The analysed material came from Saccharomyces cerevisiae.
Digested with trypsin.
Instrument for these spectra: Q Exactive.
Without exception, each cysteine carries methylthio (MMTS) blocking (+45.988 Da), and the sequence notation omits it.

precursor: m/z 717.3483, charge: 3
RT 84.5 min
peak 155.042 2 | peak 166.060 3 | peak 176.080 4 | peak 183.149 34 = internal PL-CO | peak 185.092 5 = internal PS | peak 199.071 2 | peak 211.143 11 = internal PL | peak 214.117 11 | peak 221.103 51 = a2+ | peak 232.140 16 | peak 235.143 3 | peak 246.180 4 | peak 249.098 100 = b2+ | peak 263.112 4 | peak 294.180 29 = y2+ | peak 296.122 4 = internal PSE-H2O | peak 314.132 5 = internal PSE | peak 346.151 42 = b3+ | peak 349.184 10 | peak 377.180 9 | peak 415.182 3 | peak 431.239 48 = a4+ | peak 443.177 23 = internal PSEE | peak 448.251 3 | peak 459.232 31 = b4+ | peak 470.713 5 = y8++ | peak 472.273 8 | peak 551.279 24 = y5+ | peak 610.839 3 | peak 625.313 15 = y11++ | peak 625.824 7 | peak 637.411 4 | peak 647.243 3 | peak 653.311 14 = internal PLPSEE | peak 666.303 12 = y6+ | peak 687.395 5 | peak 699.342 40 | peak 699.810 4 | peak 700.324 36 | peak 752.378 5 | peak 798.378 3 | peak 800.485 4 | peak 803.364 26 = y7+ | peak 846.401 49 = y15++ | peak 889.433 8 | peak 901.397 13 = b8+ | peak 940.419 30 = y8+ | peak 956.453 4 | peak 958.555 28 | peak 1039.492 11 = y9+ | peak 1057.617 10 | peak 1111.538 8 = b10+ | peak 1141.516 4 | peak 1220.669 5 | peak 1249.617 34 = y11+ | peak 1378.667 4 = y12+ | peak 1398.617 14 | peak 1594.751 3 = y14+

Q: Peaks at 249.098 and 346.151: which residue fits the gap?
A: A residue mass of 97.053, that of proline (P), matches the observed gap of 97.053.

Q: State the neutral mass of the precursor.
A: 2149.023 Da = 3 × (m/z − 1.00728).

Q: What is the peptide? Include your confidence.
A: (pyro)-QHPLPSEEPLVHHDAGEFK
How sure: 99%
Other contenders: none in contention

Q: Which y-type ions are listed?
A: y2, y5, y6, y7, y8, y9, y11, y12, y14 and y15.

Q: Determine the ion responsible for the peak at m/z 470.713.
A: At m/z 470.713 the ion is y8++, which denotes the last 8 residues (HHDAGEFK), charge 2+.